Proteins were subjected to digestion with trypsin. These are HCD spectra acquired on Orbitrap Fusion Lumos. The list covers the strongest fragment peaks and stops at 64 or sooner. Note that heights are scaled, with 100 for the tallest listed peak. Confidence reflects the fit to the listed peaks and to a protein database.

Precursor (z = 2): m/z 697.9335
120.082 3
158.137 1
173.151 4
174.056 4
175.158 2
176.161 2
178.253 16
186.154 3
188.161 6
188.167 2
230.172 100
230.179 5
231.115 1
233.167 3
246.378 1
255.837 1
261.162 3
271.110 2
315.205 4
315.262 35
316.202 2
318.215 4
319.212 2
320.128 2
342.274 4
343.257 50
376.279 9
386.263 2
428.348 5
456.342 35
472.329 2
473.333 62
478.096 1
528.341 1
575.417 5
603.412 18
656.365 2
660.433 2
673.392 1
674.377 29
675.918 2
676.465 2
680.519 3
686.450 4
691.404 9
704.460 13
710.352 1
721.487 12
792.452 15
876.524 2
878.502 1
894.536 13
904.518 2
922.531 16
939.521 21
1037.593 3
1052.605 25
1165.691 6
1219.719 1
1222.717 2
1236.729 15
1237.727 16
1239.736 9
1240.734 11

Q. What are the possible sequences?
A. (tmt)-ILFTW(diox)PK(tmt), 90%

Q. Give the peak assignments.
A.
230.172	cleaved tag
473.333	y2
343.257	b1
456.342	b2
315.262	a1
674.377	y3-NH3
1052.605	y6
939.521	y5
603.412	b3
922.531	b5
792.452	y4
704.460	b4
894.536	a5
691.404	y3
376.279	y1
428.348	a2
575.417	a3
686.450	b4-H2O
120.082	Imm-F
261.162	LF internal
233.167	LF-CO internal
320.128	TW(diox) internal
676.465	a4
904.518	b5-H2O
673.392	y3-H2O

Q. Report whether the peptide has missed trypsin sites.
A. Zero.